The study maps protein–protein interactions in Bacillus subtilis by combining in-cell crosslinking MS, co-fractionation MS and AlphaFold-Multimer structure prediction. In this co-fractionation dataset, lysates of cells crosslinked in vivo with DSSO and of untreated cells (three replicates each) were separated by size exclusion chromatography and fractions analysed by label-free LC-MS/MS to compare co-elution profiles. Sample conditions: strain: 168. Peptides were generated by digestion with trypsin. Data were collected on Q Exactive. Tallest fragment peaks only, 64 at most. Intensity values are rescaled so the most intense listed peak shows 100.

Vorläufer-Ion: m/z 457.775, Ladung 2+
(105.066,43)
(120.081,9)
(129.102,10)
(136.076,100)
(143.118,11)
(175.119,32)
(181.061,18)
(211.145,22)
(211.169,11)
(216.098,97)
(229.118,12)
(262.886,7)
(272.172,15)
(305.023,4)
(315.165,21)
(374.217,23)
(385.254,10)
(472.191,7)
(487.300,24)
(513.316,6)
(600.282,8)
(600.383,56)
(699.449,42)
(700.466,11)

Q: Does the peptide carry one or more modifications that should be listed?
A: No reportable modification.

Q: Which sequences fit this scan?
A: SQVLLAQR, probability 0.99

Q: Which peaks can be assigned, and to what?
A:
m/z 175.119: y(1)
m/z 216.098: b(2)
m/z 315.165: b(3)
m/z 374.217: y(3)
m/z 487.300: y(4)
m/z 600.383: y(5)
m/z 699.449: y(6)

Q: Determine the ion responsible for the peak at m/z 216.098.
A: m/z 216.098 is labelled b(2), which refers to the first 2 residues (SQ), charge 1+.

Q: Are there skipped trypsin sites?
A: Zero.

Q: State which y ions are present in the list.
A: y1, y3, y4, y5 and y6.